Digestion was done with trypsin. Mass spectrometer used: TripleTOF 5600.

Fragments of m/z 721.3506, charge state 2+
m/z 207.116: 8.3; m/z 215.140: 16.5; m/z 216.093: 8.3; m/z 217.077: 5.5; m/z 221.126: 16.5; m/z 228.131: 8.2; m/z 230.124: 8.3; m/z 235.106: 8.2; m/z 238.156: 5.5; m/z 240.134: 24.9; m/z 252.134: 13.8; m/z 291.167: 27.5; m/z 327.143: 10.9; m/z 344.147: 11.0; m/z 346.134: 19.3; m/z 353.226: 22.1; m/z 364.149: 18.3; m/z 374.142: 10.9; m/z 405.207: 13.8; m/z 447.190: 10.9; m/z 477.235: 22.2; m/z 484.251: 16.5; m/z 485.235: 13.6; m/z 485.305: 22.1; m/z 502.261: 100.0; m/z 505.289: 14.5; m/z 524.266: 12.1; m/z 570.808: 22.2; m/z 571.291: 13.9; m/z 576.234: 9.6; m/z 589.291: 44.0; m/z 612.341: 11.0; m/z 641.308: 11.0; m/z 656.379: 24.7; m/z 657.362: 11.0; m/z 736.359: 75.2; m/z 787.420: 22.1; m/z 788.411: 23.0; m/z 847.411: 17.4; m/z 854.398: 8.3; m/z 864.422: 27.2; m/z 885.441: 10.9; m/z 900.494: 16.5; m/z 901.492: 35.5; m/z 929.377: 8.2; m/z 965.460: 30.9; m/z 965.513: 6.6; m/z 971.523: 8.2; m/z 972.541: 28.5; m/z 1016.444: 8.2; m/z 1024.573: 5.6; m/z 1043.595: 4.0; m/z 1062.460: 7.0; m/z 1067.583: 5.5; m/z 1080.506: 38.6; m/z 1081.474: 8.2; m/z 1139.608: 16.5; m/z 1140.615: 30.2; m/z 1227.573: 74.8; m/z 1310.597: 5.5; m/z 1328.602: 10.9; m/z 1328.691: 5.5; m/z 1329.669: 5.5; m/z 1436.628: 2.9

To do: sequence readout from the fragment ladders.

The precursor has m/z 721.3506 and charge 2+, which gives a neutral mass of 1440.687 Da.

Take water plus a proton (19.018) as the start and read the y series from the C-terminus:
y? 291.167: +272.149 = a stretch of undetermined residues
y? 405.207: +114.040 = N
y? 502.261: +97.054 = P
y? 589.291: +87.030 = S
y? 736.359: +147.068 = F
y? 864.422: +128.063 = Q
y? 965.460: +101.038 = T
y? 1080.506: +115.046 = D
y? 1227.573: +147.067 = F
y? 1328.602: +101.029 = T
From: last y ion; to: whole peptide (MH+); difference: 113.09 = L/I

b ladder, starting at 1.007 for a proton, read from the N-terminus:
b2 215.140: +214.133 = a gap consistent with L/I + T
b4 477.235: +262.095 = a gap consistent with D + F, or M + M

What the steps support is LTFDTQFSPN(272.149 Da); they leave the rest open. Any L could be I.

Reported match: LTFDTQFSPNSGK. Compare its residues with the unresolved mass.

Gap 272.149 -> SGK (272.148)
Calculated mass 1440.689 Da; observed 1440.687 Da.

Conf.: 99%
Assigned peaks: 215.140 b2, 235.106 int(FS), 291.167 y3, 364.149 int(TFD), 405.207 y4, 477.235 b4, 484.251 y5-H2O, 485.235 y5-NH3, 502.261 y5, 571.291 y6-H2O, 589.291 y6, 736.359 y7, 847.411 y8-NH3, 864.422 y8, 965.460 y9, 1080.506 y10, 1227.573 y11, 1310.597 y12-H2O, 1328.602 y12